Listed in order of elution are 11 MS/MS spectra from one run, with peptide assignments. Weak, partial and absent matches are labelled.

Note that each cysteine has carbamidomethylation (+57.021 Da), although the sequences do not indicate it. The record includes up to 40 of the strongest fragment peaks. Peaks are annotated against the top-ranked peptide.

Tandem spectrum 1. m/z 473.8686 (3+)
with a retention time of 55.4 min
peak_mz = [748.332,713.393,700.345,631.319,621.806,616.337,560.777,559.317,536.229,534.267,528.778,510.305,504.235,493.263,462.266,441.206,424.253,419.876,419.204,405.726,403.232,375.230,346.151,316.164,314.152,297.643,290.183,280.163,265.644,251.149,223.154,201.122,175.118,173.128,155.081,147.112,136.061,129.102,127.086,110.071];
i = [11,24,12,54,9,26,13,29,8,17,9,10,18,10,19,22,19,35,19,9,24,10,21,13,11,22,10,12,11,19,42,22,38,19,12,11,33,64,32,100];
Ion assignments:
m/z 175.118: y1 +R
m/z 403.232: y3 +VE
m/z 534.267: y4 +M
m/z 631.319: y5 +P
m/z 316.164: y5++
m/z 251.149: b2 +HI
m/z 700.345: y6-H3PO4
m/z 419.204: y7-H3PO4++
m/z 346.151: b6-H3PO4++
m/z 223.154: a2
m/z 441.206: precursor-H3PO4+++
m/z 110.071: immonium H
Matches:
  HIM[Oxidation]SHS[Phospho]PMVER - high, 98%

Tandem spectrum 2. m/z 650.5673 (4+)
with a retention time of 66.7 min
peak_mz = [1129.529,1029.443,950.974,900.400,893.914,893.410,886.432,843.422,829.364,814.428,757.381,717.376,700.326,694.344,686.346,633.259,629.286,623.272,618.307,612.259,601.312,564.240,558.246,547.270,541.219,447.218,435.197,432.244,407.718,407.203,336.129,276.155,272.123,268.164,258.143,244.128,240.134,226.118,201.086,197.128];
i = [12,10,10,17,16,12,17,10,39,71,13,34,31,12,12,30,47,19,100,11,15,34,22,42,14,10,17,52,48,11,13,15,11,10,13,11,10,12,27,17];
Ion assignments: nothing assigned
Matches: unidentified

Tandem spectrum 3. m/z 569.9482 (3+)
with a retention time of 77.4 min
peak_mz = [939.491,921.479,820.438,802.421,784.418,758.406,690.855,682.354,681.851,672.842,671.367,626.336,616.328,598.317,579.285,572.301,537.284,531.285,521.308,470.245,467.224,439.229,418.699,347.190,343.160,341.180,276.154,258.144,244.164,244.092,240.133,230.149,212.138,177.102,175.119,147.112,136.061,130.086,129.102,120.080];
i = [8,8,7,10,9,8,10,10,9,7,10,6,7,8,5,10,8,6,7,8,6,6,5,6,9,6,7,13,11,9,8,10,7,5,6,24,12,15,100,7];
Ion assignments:
m/z 147.112: y1 +K
m/z 276.154: y2 +E
m/z 347.190: y3 +A
m/z 230.149: b2 +TK
m/z 572.301: b5 +ENV
m/z 671.367: b6 +V
m/z 129.102: y1-H2O
m/z 130.086: y1-NH3
m/z 258.144: y2-H2O
m/z 616.328: y6-H2O
m/z 802.421: y8-H3PO4
m/z 939.491: y9-H3PO4
m/z 470.245: y9-H3PO4++
m/z 626.336: y12-H3PO4++
m/z 690.855: y13-H3PO4++
m/z 212.138: b2-H2O
m/z 341.180: b3-H2O
m/z 439.229: b8-H3PO4++
m/z 537.284: precursor-H3PO4+++
m/z 343.160: internal-ENV
Matches:
  TKENVVHS[Phospho]VTSVAEK - medium, 70%
  TKENVVHSVT[Phospho]SVAEK - very low, 25%
These differ only in where the modification sits.

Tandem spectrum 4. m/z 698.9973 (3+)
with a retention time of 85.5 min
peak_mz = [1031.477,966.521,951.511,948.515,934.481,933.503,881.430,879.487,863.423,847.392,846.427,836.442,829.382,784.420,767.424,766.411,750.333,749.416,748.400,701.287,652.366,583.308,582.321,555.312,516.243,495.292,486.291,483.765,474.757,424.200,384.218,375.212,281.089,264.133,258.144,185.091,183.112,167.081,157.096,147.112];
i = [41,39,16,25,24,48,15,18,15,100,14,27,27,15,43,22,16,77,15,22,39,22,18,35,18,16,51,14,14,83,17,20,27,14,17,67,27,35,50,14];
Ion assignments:
m/z 147.112: y1 +K
m/z 486.291: y4 +PLE
m/z 847.392: y7 +PPS[Phospho]
m/z 424.200: y7++
m/z 1031.477: y9 +PS
m/z 516.243: y9++
m/z 281.089: b2 +LS[Phospho]
m/z 258.144: y2-H2O
m/z 555.312: y5-H3PO4
m/z 652.366: y6-H3PO4
m/z 749.416: y7-H3PO4
m/z 829.382: y7-H2O
m/z 375.212: y7-H3PO4++
m/z 836.442: y8-H3PO4
m/z 933.503: y9-H3PO4
m/z 183.112: b2-H3PO4
m/z 495.292: b5-H3PO4
m/z 582.321: b6-H3PO4
m/z 766.411: b8-H3PO4
m/z 879.487: b9-H3PO4
m/z 966.521: b10-H3PO4
m/z 483.765: b10-H3PO4++
m/z 157.096: internal-PS-CO
m/z 167.081: internal-PS-H2O
m/z 185.091: internal-PS
m/z 701.287: internal-PPS[Phospho]PLE
Matches:
  LS[Phospho]PSKSPSLSPSPPS[Phospho]PLEK - medium, 75%
  LSPSKSPSLS[Phospho]PSPPS[Phospho]PLEK - very low, 15%
These differ only in where the modification sits.

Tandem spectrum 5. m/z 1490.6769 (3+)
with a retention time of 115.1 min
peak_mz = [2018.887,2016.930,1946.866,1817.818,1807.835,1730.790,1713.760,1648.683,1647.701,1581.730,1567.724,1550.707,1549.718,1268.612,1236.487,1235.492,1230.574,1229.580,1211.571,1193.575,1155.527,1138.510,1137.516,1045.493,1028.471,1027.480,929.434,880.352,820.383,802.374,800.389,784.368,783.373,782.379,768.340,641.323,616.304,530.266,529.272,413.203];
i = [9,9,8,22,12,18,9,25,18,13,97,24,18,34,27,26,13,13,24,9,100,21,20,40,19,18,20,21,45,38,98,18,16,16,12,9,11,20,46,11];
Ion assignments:
m/z 529.272: y4
m/z 616.304: y5 +S
m/z 800.389: y7 +PS
m/z 929.434: y8 +E
m/z 1155.527: y10 +PE
m/z 1268.612: y11 +L
m/z 1567.724: y14 +PSD
m/z 784.368: y14++
m/z 1730.790: y15 +Y
m/z 1817.818: y16 +S
m/z 2016.930: y18 +AQ
m/z 820.383: b7
m/z 1045.493: b9 +PQ
m/z 1229.580: b11 +PS
m/z 782.379: y7-H2O
m/z 1137.516: y10-H2O
m/z 1138.510: y10-NH3
m/z 1549.718: y14-H2O
m/z 1550.707: y14-NH3
m/z 1713.760: y15-NH3
m/z 802.374: b7-H2O
m/z 1027.480: b9-H2O
m/z 1028.471: b9-NH3
m/z 1211.571: b11-H2O
m/z 413.203: internal-PSDL
m/z 1230.574: b11 13C
Matches:
  EFQTGKEPQPSPPAQETGYS[Phospho]TLAQSYPSDLPEEPSSPQER - low, 40%
  EFQTGKEPQPSPPAQET[Phospho]GYSTLAQSYPSDLPEEPSSPQER - very low, 25%
  EFQTGKEPQPSPPAQETGYST[Phospho]LAQSYPSDLPEEPSSPQER - very low, 15%
  EFQTGKEPQPS[Phospho]PPAQETGYSTLAQSYPSDLPEEPSSPQER - very low, 5%
  none of these - very low, 15%
These differ only in where the modification sits.

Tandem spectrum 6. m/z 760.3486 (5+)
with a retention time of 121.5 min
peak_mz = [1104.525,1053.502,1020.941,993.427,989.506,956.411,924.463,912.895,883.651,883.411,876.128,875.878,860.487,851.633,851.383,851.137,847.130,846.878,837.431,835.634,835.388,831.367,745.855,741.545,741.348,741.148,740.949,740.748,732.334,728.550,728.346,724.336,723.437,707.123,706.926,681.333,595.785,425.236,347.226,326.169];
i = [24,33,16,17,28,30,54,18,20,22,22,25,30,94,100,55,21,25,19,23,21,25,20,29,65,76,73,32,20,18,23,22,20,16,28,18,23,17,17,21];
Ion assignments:
m/z 347.226: y3 +SLK
m/z 837.431: y7
m/z 924.463: y8 +S
m/z 1053.502: y9 +E
m/z 595.785: y10++ +H
m/z 732.334: y13++ +SGE
m/z 723.437: b7
m/z 860.487: b8 +H
m/z 989.506: y9-CH4SO
m/z 831.367: y15-H3PO4++
m/z 912.895: y16-H3PO4++
m/z 956.411: y17-H3PO4++
m/z 740.748: precursor-H3PO4^5
m/z 326.169: internal-PDL
m/z 425.236: internal-PDLV
m/z 740.949: precursor-H3PO4^5 13C
m/z 741.148: precursor-H3PO4^5 13C2
m/z 741.348: precursor-H3PO4^5 13C3
Matches:
  VAKPDLVHQEAVDKEESYES[Phospho]SGEHESLTM[Oxidation]ESLK - medium, 65%
  VAKPDLVHQEAVDKEESYESS[Phospho]GEHESLTM[Oxidation]ESLK - very low, 20%
  VAKPDLVHQEAVDKEES[Phospho]YESSGEHESLTM[Oxidation]ESLK - very low, 5%
These differ only in where the modification sits.

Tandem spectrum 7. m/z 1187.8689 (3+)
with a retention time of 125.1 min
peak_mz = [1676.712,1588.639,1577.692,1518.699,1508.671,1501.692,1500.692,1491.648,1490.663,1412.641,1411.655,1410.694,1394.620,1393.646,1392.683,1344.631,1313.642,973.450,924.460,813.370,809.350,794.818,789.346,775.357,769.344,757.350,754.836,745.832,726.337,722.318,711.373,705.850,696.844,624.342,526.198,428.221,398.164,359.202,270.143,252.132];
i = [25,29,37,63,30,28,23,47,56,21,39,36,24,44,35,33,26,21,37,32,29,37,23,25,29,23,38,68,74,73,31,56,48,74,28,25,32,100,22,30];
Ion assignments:
m/z 359.202: y3 +PSR
m/z 526.198: y4 +S[Phospho]
m/z 722.318: y6 +PV
m/z 809.350: y7 +S
m/z 1508.671: y14
m/z 754.836: y14++
m/z 1518.699: b15
m/z 428.221: y4-H3PO4
m/z 624.342: y6-H3PO4
m/z 711.373: y7-H3PO4
m/z 1313.642: y13-H3PO4
m/z 1410.694: y14-H3PO4
m/z 1490.663: y14-H2O
m/z 1491.648: y14-NH3
m/z 705.850: y14-H3PO4++
m/z 745.832: y14-H2O++
m/z 1577.692: y15-H3PO4
m/z 789.346: y15-H3PO4++
m/z 973.450: y19-H3PO4++
m/z 775.357: b8-H2O
m/z 1500.692: b15-H2O
m/z 252.132: internal-PTA-H2O
m/z 270.143: internal-PTA
m/z 398.164: internal-PGQD
m/z 1501.692: b15-H2O 13C
Matches:
  SSPGLYTSPGQDSLQPTAVS[Phospho]PPYGGDISPVS[Phospho]PSR - low, 55%
  SSPGLYTSPGQDSLQPTAVSPPY[Phospho]GGDISPVS[Phospho]PSR - very low, 5%
  none of these - low, 40%
These differ only in where the modification sits.

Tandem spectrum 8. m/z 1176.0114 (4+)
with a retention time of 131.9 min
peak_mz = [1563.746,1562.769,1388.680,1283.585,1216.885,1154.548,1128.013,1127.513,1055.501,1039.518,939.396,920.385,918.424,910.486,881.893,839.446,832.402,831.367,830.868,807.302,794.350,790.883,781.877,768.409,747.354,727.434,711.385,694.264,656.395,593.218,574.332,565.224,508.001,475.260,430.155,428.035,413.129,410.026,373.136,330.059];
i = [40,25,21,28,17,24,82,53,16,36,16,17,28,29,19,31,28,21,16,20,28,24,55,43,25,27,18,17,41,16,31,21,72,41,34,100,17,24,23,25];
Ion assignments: nothing assigned
Matches: unknown

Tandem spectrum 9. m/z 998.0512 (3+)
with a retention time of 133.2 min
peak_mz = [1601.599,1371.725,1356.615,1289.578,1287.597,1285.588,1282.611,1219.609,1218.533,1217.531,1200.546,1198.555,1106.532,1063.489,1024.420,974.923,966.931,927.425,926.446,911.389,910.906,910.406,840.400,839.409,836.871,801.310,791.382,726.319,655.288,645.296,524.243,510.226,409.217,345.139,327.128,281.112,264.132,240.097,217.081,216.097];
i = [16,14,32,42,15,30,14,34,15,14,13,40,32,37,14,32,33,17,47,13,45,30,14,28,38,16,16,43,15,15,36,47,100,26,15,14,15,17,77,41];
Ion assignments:
m/z 409.217: y3 +FSR
m/z 524.243: y4 +D
m/z 655.288: y5 +M
m/z 726.319: y6 +A
m/z 839.409: y7 +L
m/z 1063.489: y9 +HS
m/z 1289.578: y11 +PE
m/z 645.296: y11++
m/z 217.081: b2 +SE
m/z 345.139: b3 +Q
m/z 836.871: y15-H3PO4++
m/z 910.406: y16-H3PO4++
m/z 974.923: y17-H3PO4++
m/z 327.128: b3-H2O
m/z 216.097: internal-QS
m/z 910.906: y16-H3PO4++ 13C
Matches:
  SEQSSM[Oxidation]S[Phospho]IEFGQES[Phospho]PEHSLAMDFSR - low, 40%
  SEQSS[Phospho]M[Oxidation]SIEFGQES[Phospho]PEHSLAMDFSR - very low, 35%
  SEQS[Phospho]SM[Oxidation]SIEFGQES[Phospho]PEHSLAMDFSR - very low, 20%
These differ only in where the modification sits.

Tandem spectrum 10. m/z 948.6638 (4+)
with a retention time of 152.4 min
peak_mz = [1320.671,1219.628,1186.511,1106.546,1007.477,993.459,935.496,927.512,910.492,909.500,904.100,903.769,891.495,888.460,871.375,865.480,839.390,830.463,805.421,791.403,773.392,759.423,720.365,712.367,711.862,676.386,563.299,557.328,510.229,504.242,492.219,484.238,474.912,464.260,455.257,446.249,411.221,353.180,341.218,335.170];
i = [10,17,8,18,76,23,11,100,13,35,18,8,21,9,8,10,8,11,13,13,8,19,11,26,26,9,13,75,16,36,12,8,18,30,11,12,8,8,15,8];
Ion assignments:
m/z 557.328: y5
m/z 839.390: y7 +TT[Phospho]
m/z 1007.477: y9 +PA
m/z 504.242: y9++
m/z 510.229: b5
m/z 720.365: b7 +PL
m/z 791.403: b8 +A
m/z 993.459: b10 +SD
m/z 1106.546: b11 +I
m/z 1219.628: b12 +L
m/z 1320.671: b13 +T
m/z 909.500: y9-H3PO4
m/z 455.257: y9-H3PO4++
m/z 492.219: b5-H2O
m/z 773.392: b8-H2O
m/z 411.221: internal-PALE
m/z 484.238: internal-PLASD
Matches:
  GHDLSPLASDILTNTS[Phospho]GSMDEGDDYLPATT[Phospho]PALEK - very low, 20%
  GHDLSPLASDILTNTSGS[Phospho]MDEGDDYLPATT[Phospho]PALEK - very low, 15%
  GHDLSPLASDILTNT[Phospho]SGSMDEGDDYLPATT[Phospho]PALEK - very low, 10%
  GHDLSPLASDILTNTSGSMDEGDDY[Phospho]LPATT[Phospho]PALEK - very low, 5%
  none of these - low, 50%
These differ only in where the modification sits.

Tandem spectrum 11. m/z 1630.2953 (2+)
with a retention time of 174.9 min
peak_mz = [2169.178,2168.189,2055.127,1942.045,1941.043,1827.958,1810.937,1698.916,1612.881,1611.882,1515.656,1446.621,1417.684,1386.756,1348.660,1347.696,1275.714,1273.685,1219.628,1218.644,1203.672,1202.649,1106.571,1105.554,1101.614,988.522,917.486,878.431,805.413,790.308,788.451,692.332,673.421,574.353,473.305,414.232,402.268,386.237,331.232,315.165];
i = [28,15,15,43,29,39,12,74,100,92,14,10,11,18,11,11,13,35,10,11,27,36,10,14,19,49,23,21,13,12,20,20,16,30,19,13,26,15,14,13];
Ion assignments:
m/z 331.232: y3 +LAK
m/z 402.268: y4 +A
m/z 473.305: y5 +A
m/z 574.353: y6 +T
m/z 673.421: y7 +V
m/z 788.451: y8 +D
m/z 917.486: y9 +E
m/z 988.522: y10 +A
m/z 1101.614: y11 +L
m/z 1202.649: y12 +T
m/z 1273.685: y13 +A
m/z 1611.882: y16 +PQL
m/z 1698.916: y17 +S
m/z 1827.958: y18 +E
m/z 1941.043: y19 +L
m/z 2168.189: y21 +NL
m/z 315.165: b3 +LSN
m/z 414.232: b4 +V
m/z 1810.937: y18-NH3
m/z 386.237: a4
m/z 1612.881: y16 13C
m/z 1942.045: y19 13C
m/z 2169.178: y21 13C
Matches:
  LSNVS[Phospho]SS[Phospho]GSINLLESPQLATLAEDVTAALAK - very low, 20%
  LSNVSS[Phospho]S[Phospho]GSINLLESPQLATLAEDVTAALAK - very low, 15%
  LSNVS[Phospho]SSGS[Phospho]INLLESPQLATLAEDVTAALAK - very low, 15%
  LSNVS[Phospho]S[Phospho]SGSINLLESPQLATLAEDVTAALAK - very low, 15%
  none of these - very low, 35%
These differ only in where the modification sits.

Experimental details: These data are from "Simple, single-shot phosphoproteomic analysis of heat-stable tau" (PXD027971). Species listed for the study: Macaca mulatta and Rattus norvegicus. Recorded for this sample: material: dorsolateral prefrontal cortex; time: 25.3 years of age; age group: aged; extract: heat-stable fraction, TiO2 phosphopeptide enrichment. Digestion enzyme: trypsin. MS instrument: Q Exactive.